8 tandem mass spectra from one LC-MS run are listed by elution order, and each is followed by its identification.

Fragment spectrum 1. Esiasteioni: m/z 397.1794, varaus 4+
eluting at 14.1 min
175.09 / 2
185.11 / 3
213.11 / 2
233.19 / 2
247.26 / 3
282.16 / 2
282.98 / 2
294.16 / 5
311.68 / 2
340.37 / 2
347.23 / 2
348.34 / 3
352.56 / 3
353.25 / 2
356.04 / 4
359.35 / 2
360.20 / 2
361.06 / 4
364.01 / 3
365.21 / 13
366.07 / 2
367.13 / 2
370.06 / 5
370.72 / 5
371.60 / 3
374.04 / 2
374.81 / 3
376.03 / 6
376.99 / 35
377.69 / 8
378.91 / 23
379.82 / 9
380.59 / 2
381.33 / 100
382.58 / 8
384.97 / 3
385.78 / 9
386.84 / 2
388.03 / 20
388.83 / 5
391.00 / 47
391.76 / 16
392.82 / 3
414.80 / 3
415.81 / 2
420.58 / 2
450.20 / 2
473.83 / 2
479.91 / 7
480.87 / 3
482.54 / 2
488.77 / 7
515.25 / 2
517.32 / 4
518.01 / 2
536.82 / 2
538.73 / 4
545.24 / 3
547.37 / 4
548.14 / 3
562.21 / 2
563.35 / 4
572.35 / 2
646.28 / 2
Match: RHAQEEM[Oxidation]THM[Oxidation]QR
Posterior probability: 0.90
PTMs: oxidation on M7 and oxidation on M10
Precursor mass error: -0.0 ppm
Precursor neutral mass: 1584.688 Da
Peak identities:
b3 365.21
y3 450.20
b3 isotope 366.07

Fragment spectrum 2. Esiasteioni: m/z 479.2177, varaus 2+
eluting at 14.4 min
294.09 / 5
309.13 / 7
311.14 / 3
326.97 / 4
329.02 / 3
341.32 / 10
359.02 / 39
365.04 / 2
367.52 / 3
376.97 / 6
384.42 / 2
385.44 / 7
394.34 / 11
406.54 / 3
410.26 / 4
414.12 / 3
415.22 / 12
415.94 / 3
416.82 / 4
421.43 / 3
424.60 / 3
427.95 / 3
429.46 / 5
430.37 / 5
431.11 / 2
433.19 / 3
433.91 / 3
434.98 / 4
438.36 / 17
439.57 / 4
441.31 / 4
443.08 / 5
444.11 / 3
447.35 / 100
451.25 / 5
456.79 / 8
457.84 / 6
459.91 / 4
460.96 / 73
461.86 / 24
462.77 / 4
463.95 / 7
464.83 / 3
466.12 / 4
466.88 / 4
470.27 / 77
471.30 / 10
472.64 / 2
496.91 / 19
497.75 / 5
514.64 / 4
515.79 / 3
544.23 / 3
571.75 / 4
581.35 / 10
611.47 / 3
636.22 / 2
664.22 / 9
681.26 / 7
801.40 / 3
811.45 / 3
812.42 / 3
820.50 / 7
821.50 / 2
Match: M[Oxidation]EHLHM[Oxidation]K
Posterior probability: 0.90
PTMs: oxidation on M1 and oxidation on M6
Precursor mass error: +0.0 ppm
Precursor neutral mass: 956.421 Da
Peak identities:
prec-H2O++ 470.27
y5++ 341.32
b5 664.22
y5 681.26
y2 294.09
y4 544.23
y3 431.11

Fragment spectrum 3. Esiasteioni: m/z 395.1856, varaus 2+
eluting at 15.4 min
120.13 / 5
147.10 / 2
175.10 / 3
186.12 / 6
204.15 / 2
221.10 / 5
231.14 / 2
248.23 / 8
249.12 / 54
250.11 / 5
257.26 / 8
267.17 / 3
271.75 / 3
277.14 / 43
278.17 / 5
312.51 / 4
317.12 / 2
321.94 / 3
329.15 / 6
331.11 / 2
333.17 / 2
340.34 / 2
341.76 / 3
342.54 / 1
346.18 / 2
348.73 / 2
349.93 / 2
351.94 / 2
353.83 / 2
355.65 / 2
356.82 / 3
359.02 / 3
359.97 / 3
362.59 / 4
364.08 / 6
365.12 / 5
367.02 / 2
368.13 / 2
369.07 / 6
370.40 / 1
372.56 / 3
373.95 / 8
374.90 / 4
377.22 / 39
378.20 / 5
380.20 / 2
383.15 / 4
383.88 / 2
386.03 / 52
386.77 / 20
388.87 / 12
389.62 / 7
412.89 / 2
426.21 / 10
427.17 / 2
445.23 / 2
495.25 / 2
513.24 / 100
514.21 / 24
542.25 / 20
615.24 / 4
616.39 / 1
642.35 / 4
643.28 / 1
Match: FESGGHR
Posterior probability: 0.99
PTMs: none
Precursor mass error: +0.1 ppm
Precursor neutral mass: 788.357 Da
Peak identities:
y5 513.24
a2 249.12
prec-H2O++ 386.03
b2 277.14
y5 isotope 514.21
y4 426.21
y5++ 257.26
b3 364.08
y6 642.35
b6 615.24
y1 175.10
y4 isotope 427.17
y6 isotope 643.28
b6 isotope 616.39

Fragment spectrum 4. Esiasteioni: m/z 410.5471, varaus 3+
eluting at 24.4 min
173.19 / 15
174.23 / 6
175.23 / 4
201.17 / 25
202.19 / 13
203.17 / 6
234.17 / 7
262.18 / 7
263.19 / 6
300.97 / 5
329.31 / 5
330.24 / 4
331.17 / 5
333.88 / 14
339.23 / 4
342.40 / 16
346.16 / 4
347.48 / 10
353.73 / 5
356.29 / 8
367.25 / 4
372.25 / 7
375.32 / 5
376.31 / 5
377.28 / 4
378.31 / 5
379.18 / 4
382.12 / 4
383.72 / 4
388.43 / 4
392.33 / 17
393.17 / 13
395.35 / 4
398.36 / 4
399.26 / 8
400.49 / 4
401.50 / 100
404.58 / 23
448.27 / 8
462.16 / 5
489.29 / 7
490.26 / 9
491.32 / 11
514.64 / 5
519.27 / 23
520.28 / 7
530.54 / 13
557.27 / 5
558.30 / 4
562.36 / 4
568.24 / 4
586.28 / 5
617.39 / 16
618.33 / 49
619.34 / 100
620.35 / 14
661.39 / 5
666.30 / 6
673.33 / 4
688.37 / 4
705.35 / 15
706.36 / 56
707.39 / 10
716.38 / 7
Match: AVHQQFGDTVK
Posterior probability: 0.90
PTMs: none
Precursor mass error: -0.5 ppm
Precursor neutral mass: 1228.619 Da
Peak identities:
y5 519.27
prec-H2O+++ 404.58
y6++ 333.88
y9++ 530.54
b6-H2O++ or y3 347.48
y5 isotope 520.28
y6 666.30

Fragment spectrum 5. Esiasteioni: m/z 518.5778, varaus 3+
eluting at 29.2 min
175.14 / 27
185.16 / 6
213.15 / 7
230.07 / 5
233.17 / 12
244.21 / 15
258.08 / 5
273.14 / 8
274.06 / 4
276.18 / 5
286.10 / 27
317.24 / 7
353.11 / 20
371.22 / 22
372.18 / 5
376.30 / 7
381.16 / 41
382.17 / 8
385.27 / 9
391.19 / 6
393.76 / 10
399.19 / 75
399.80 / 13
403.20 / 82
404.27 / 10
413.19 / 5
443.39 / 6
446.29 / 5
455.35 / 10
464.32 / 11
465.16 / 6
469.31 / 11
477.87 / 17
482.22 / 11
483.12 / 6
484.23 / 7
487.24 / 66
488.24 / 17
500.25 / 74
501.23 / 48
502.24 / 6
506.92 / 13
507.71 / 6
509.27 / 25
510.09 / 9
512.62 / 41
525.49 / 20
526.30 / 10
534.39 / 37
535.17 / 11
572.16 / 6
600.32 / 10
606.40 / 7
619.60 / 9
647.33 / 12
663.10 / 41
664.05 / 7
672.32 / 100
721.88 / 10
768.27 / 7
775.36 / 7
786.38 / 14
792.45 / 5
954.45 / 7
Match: DNSGHTGVGEIPGGEK
Posterior probability: 0.99
PTMs: none
Precursor mass error: -0.1 ppm
Precursor neutral mass: 1552.712 Da
Peak identities:
y5 487.24
prec-H2O+++ 512.62
y14++ 663.10
b11++ 534.39
b11-H2O++ 525.49
y5 isotope 488.24
b10++ 477.87
y5++ 244.21
y8 786.38
y6 600.32
y8++ 393.76
y13++ 619.60
b10 954.45
b8 768.27
b2-NH3 213.15
b3 317.24
y9++ 443.39
y2-H2O 258.08
b2 230.07
y2 276.18

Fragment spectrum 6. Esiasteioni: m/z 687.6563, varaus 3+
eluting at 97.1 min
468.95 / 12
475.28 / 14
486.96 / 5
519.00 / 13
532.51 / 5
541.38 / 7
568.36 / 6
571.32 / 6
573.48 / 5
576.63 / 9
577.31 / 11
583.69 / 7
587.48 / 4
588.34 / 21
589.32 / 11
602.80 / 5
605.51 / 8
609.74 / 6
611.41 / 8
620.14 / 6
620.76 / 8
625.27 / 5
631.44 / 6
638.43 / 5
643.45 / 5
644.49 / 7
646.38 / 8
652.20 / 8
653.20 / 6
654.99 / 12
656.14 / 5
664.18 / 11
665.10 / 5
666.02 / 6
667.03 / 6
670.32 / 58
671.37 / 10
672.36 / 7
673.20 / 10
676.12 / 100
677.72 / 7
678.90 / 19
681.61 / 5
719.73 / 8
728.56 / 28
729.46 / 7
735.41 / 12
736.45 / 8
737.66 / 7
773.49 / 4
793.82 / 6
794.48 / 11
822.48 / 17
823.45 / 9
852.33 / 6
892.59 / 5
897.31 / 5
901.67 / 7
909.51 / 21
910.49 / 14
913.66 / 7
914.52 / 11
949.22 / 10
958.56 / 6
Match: QSWDATYNDASSFLNTLK
Posterior probability: 0.90
PTMs: none
Precursor mass error: -0.8 ppm
Precursor neutral mass: 2059.947 Da
Peak identities:
y5 588.34
y8 909.51
y7 822.48
y8 isotope 910.49
y4 475.28
y6 735.41
b12-H2O++ 654.99
y5 isotope 589.32
y7 isotope 823.45
b7 852.33

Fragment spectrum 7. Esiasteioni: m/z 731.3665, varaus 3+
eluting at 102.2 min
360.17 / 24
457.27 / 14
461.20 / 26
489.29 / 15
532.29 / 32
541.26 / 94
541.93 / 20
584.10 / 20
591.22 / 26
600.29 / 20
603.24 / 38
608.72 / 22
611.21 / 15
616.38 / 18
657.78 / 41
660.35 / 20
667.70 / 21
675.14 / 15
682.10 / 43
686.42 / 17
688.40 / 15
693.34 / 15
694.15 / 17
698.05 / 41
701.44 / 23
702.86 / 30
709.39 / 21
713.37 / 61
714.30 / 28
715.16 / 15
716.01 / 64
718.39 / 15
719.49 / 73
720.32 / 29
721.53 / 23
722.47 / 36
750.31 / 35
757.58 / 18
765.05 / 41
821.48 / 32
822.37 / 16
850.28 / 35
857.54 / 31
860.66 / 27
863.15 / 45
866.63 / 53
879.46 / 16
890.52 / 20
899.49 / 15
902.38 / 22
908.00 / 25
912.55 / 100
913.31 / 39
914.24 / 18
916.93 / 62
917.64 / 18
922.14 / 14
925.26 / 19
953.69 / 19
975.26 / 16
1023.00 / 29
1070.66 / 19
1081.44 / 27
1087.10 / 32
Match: QTIETIATLVDM[Oxidation]AEQATGQR
Posterior probability: 0.99
PTMs: oxidation on M12
Precursor mass error: -0.6 ppm
Precursor neutral mass: 2191.078 Da
Peak identities:
b17++ 916.93
b16++ 866.63
y5 532.29
b16-H2O++ 857.54
y4 461.20
y3 360.17
y12++ 667.70
y6 660.35
b10 1070.66
b6 686.42
y11++ 611.21
y13++ 718.39

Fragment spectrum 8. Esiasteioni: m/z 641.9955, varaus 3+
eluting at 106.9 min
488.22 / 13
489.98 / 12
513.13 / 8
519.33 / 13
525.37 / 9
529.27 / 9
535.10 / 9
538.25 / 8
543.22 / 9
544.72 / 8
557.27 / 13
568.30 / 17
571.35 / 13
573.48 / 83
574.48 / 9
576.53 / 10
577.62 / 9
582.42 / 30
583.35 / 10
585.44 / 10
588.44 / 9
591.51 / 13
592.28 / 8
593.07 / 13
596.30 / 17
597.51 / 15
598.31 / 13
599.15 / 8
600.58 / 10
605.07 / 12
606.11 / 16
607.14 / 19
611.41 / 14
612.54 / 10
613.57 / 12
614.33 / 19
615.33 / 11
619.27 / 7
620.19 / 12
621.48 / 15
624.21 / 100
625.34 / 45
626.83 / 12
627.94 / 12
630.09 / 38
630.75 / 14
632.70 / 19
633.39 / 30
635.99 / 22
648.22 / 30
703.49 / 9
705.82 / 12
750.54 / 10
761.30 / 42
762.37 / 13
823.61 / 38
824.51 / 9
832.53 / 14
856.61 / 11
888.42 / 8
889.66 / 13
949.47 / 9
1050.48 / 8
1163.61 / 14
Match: LFFDNQLATLLEDQEK
Posterior probability: 0.90
PTMs: none
Precursor mass error: +1.1 ppm
Precursor neutral mass: 1922.965 Da
Peak identities:
b10-H2O++ 573.48
y6 761.30
y14-H2O++ 823.61
b11-H2O++ 630.09
b10++ 582.42
y5 648.22
b10 1163.61
y14++ 832.53
y8++ 488.22
y4 519.33
y6 isotope 762.37
b15++ 889.66
b12++ 703.49
b8 949.47
b9 1050.48
b5-H2O 619.27

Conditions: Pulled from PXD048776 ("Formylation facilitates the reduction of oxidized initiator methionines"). The material is from Escherichia coli. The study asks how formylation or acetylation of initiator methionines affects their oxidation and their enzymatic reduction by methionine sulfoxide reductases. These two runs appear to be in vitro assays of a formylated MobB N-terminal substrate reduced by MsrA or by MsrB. In vitro reduction of oxidized formylated substrate by MsrA or MsrB; peptides analysed on a 30 cm C18 nanoLC column with an Easy nLC-1200 coupled to an Orbitrap Fusion Lumos, positive mode, data-dependent acquisition with CID ion-trap MS2. The sample: method: C18 nanoLC, Orbitrap Fusion Lumos, positive mode, DDA CID. The digesting enzyme was trypsin. Which fragmentation method? CID. Fragment m/z values are accurate only to about 0.5.